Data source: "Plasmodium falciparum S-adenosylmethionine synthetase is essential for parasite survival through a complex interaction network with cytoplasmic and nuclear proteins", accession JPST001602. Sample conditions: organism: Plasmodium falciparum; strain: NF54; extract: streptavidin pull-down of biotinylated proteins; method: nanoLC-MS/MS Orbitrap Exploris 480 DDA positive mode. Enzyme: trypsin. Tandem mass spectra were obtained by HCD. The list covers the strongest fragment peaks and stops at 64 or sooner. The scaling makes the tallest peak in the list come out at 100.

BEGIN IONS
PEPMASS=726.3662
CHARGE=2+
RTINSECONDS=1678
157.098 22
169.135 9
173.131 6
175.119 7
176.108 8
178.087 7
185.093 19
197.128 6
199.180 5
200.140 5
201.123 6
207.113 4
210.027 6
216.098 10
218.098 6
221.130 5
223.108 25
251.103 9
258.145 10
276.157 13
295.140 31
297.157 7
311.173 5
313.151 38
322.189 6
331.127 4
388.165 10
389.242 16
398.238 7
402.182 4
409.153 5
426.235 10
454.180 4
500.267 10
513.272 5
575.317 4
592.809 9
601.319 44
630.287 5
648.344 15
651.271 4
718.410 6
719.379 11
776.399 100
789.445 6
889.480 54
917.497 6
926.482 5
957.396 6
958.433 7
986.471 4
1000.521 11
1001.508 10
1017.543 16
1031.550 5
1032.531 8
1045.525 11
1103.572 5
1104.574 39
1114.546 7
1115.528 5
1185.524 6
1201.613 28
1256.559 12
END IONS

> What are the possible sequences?
YSPSQIGAC(+57.02)VLEK - 99%

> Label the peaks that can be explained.
276.157 -> y2+, 389.242 -> y3+, 648.344 -> y5+, 719.379 -> y6+, 776.399 -> y7+, 889.480 -> y8+, 1017.543 -> y9+, 1104.574 -> y10+, 601.319 -> y11++, 251.103 -> b2+, 258.145 -> y2-H2O+, 1000.521 -> y9-NH3+, 500.267 -> y9-H2O++, 592.809 -> y11-NH3++, 223.108 -> a2+, 157.098 -> internal SP-CO, 185.093 -> internal SP, 216.098 -> internal SQ, 295.140 -> internal PSQ-H2O, 313.151 -> internal PSQ, 388.165 -> internal GAC(+57.02)V, 402.182 -> internal IGAC(+57.02), 426.235 -> internal PSQI

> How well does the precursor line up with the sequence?
The calculated m/z equals 726.3636; accordingly, the error equals +3.6 ppm.